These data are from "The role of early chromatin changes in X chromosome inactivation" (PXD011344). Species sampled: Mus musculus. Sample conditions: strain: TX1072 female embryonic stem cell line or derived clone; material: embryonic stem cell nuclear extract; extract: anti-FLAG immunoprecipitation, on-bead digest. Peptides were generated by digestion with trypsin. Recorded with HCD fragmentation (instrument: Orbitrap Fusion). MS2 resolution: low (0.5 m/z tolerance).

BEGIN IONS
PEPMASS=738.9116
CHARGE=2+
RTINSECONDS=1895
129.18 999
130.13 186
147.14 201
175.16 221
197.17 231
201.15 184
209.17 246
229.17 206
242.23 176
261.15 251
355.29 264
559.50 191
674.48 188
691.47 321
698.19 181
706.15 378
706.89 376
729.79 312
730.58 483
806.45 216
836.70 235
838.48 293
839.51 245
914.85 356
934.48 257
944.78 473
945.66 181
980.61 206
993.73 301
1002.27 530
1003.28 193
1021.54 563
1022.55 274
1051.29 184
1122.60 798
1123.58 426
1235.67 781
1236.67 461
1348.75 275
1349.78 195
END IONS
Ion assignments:
ion	m/z
y1 +R	175.16
y5	691.47
y6 +D	806.45
y7 +Q	934.48
y8 +S	1021.54
y9 +T	1122.60
y10 +L	1235.67
y11 +L	1348.75
b2 +KL	242.23
b3 +L	355.29
y5-NH3	674.48
p-H2O++	729.79
y8 isotope	1022.55
y9 isotope	1123.58
y10 isotope	1236.67
y11 isotope	1349.78
Top hit: KLLTSQDLQFQR
Estimated confidence: 99%
Modifications: none
Chemical formula: C65H109N19O20
Mass error: -0.7 ppm
Cleavages seen: 8 of 11
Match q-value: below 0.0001
Source protein: Probable helicase senataxin (Setx, A2AKX3)
Location: 1329-1340